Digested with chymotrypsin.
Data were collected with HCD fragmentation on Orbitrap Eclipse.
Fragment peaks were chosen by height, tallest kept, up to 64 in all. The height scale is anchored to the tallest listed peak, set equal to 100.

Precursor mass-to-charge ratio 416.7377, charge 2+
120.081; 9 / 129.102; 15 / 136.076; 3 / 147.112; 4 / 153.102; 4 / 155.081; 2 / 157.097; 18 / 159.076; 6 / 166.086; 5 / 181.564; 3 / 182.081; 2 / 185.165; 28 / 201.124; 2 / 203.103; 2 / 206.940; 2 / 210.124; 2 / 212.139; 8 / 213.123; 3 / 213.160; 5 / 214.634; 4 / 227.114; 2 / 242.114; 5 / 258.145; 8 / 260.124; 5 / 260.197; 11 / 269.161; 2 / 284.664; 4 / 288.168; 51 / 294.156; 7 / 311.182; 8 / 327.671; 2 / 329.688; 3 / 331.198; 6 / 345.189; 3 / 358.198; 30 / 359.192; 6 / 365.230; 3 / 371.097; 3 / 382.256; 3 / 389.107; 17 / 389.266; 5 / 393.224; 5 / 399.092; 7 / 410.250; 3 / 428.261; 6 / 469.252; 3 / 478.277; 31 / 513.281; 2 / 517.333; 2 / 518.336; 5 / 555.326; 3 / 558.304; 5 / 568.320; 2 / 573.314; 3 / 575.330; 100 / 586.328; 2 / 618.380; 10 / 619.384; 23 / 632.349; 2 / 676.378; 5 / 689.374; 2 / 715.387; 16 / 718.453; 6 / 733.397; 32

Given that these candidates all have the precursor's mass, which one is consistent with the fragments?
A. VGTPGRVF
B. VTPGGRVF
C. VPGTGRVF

VGTPGRVF, candidate A. Matched fragment ions of the b and y series: 10 for A, 7 for B and 5 for C.

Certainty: high
Assignments: 120.081 F immonium, 129.102 a2, 155.081 int PG, 157.097 b2, 159.076 int GT, 166.086 y1, 258.145 b3, 284.664 b6++, 288.168 y5++, 311.182 int PGR, 329.688 y6-H2O++, 358.198 y7-H2O++, 410.250 int PGRV, 478.277 y4, 558.304 y5-NH3, 568.320 b6, 575.330 y5, 676.378 y6, 715.387 y7-H2O, 733.397 y7